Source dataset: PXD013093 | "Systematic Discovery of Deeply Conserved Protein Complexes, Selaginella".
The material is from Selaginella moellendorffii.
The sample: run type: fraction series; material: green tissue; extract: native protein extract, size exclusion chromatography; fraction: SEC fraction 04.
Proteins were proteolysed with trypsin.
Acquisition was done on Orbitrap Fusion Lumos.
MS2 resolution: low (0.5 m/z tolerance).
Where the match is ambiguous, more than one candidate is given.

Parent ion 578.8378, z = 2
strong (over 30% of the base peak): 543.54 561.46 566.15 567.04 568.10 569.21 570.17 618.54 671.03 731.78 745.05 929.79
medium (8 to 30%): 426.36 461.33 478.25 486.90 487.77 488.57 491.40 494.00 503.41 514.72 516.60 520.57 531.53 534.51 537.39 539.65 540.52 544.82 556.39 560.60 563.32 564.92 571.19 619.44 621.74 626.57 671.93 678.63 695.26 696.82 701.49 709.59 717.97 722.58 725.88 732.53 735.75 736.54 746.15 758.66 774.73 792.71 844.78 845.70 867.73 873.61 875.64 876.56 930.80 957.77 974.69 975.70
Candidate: ALQILSQLDR
Est. probability: 99%
Matched intensity: 26%
Cleavages seen: 6 of 9
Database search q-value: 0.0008
Observed mass: 1155.661 Da
Annotated peaks:
ion	m/z
precursor-H2O(2+)	570.17
y6	731.78
y5	618.54
y9(2+)	543.54
b5	539.65
y4	531.53
y7	844.78
b4	426.36
b8	867.73
b6	626.57
y5 13C	619.44
b5 13C	540.52